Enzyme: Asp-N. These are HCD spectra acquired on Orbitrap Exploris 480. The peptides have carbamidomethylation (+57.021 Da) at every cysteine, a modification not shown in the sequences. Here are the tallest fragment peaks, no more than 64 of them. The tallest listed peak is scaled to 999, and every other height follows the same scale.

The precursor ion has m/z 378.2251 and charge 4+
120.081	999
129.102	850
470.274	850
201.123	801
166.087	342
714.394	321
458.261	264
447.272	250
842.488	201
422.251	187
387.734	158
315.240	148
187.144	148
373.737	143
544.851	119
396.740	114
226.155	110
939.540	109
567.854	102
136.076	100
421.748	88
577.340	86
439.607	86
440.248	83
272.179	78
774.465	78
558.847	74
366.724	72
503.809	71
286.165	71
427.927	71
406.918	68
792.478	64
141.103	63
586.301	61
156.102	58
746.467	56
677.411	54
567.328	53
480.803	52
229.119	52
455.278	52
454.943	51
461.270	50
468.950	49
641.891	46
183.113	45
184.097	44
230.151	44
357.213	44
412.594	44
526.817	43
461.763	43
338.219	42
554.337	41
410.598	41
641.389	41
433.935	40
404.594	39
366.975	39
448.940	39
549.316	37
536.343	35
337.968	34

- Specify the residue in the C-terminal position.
  F, phenylalanine.

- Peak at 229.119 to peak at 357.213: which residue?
  The residue matching the gap of 128.094 is lysine (K), residue mass 128.095.

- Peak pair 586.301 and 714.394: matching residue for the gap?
  Measured gap 128.093 versus residue mass 128.095: a match to lysine (K).

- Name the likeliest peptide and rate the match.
  DIKTLPKKRTYF
Estimated probability: 99%

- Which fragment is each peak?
  F immonium = 120.081, y7++ = 470.274, a2 = 201.123, y1 = 166.087, y5 = 714.394, b4 = 458.261, y6 = 842.488, internal-PK = 226.155, y7 = 939.540, Y immonium = 136.076, y6++ = 421.748, y9++ = 577.340, b4-H2O = 440.248, internal-PKKRTY = 774.465, y10+++ = 427.927, y4 = 586.301, b2 = 229.119, y7-H2O++ = 461.270, y10++ M+1 = 641.891, internal-KT = 230.151, b3 = 357.213, y8++ = 526.817, y7-NH3++ = 461.763, y10++ = 641.389, b11+++ = 448.940, internal-KRTY = 549.316

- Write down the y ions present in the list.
  y1, y4, y5, y6, y7, y8, y9 and y10.